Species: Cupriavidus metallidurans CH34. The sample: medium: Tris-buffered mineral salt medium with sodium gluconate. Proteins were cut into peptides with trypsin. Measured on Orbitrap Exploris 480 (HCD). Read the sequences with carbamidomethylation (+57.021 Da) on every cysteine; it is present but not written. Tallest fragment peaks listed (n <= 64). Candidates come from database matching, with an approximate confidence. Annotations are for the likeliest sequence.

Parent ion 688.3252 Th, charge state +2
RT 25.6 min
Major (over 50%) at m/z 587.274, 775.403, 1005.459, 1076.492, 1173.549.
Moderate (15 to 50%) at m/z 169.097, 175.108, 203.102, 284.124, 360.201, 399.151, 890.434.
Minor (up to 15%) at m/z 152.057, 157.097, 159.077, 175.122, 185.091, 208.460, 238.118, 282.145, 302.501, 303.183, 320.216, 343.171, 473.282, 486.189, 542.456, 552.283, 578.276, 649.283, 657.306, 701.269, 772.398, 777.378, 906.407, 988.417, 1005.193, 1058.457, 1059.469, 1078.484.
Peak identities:
mz,ion
169.097,int PA
175.108,a2
175.122,y1
185.091,b2-H2O
203.102,b2
282.145,b3-H2O
284.124,int PAD
303.183,y2
343.171,y3-NH3
360.201,y3
399.151,int PADD
473.282,y4
578.276,y11-H2O^2
587.274,y11^2
775.403,y7
890.434,y8
988.417,y9-NH3
1005.459,y9
1059.469,y10-NH3
1076.492,y10
1173.549,y11
Top candidate: TTPADDSTNLGQR
Confidence in the match: 0.99
Theoretical neutral mass: 1374.6375 Da | Share of listed intensity explained: 87% | Backbone bonds with an ion: 9 of 12 | From protein: DUF3318 domain-containing protein (Rmet_2657, Q1LJZ4) | Taxon: Cupriavidus metallidurans | Observed mass: 1374.636 Da